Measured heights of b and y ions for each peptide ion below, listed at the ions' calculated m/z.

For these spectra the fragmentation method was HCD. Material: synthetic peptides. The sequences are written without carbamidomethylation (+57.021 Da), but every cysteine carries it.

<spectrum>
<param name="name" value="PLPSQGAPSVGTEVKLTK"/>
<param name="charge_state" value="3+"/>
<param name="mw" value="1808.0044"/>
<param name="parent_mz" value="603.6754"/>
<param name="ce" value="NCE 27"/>
<mz>147.113 211.144 248.160 361.245 409.753 438.263 487.798 489.340 523.287 579.840 588.408 615.359 643.869 651.346 707.899 717.451 751.415 799.941 818.498 835.431 856.483 875.520 974.588 1061.620 1158.673 1286.731</mz>
<intensity>20 280 20 20 20 60 20 20 20 130 30 20 70 70 40 20 90 1000 30 30 30 140 20 20 110 10</intensity>
<assignment>"y_1" "b_2" "y_2" "y_3" "y_7 2+" "y_8 2+" "y_9 2+" "y_4" "b_5" "y_11 2+" "y_5" "y_12 2+" "y_13 2+" "b_7" "y_14 2+" "y_6" "y_15 2+" "y_16 2+" "y_7" "b_9" "y_17 2+" "y_8" "y_9" "y_10" "y_11" "y_13"</assignment>
</spectrum>

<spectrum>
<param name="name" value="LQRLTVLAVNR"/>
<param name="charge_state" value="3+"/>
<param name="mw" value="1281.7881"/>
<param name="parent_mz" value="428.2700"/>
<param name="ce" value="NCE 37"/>
<mz>175.119 199.629 242.150 289.162 306.695 388.230 398.251 459.267 511.335 521.330 572.352 585.359 612.383 671.420 711.451 772.468 824.535 885.552</mz>
<intensity>340 30 50 170 20 420 210 1000 70 40 550 110 350 80 260 20 30 20</intensity>
<assignment>"y_1" "b_3 2+" "b_2" "y_2" "b_5 2+" "y_3" "b_3" "y_4" "b_4" "y_9 2+" "y_5" "y_10 2+" "b_5" "y_6" "b_6" "y_7" "b_7" "y_8"</assignment>
</spectrum>

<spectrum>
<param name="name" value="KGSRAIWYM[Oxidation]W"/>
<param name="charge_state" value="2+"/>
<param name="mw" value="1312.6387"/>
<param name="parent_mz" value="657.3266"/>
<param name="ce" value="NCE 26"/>
<mz>205.097 352.133 400.232 481.764 500.294 515.196 555.282 613.378 701.275 799.457 962.521 1109.556 1128.530 1185.551</mz>
<intensity>210 490 30 260 40 210 1000 400 110 440 570 200 40 230</intensity>
<assignment>"y_1" "y_2" "b_7 2+" "b_8 2+" "b_5" "y_3" "b_9 2+" "b_6" "y_4" "b_7" "b_8" "b_9" "y_8" "y_9"</assignment>
</spectrum>

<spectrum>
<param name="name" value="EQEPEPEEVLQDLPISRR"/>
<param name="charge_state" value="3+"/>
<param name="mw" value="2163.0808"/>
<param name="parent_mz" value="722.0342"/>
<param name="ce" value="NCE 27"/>
<mz>258.108 371.240 387.151 549.325 598.859 663.380 727.902 741.473 776.428 840.949 889.476 953.997</mz>
<intensity>90 20 50 30 30 40 20 40 670 60 1000 170</intensity>
<assignment>"b_2" "y_6 2+" "b_3" "y_9 2+" "y_10 2+" "y_11 2+" "y_12 2+" "y_6" "y_13 2+" "y_14 2+" "y_15 2+" "y_16 2+"</assignment>
</spectrum>

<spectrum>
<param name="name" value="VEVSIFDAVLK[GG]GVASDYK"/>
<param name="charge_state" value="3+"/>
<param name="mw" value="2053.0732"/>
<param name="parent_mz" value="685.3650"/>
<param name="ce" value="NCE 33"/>
<mz>147.113 229.118 310.176 328.187 415.219 425.203 491.254 512.235 528.303 547.796 583.272 597.330 632.848 682.341 690.362 739.362 763.896 790.398 820.438 861.435 863.954 913.488 960.504 978.010 981.500 1094.584 1193.652 1264.690 1379.717 1526.785</mz>
<intensity>80 1000 310 80 60 60 90 150 20 110 280 50 40 80 40 760 150 20 30 40 70 70 10 10 390 420 170 120 120 90</intensity>
<assignment>"y_1" "b_2" "y_2" "b_3" "b_4" "y_3" "y_8 2+" "y_4" "b_5" "y_9 2+" "y_5" "y_10 2+" "y_11 2+" "y_6" "y_12 2+" "y_7" "y_13 2+" "b_7" "y_14 2+" "b_8" "y_15 2+" "y_16 2+" "b_9" "y_17 2+" "y_8" "y_9" "y_10" "y_11" "y_12" "y_13"</assignment>
</spectrum>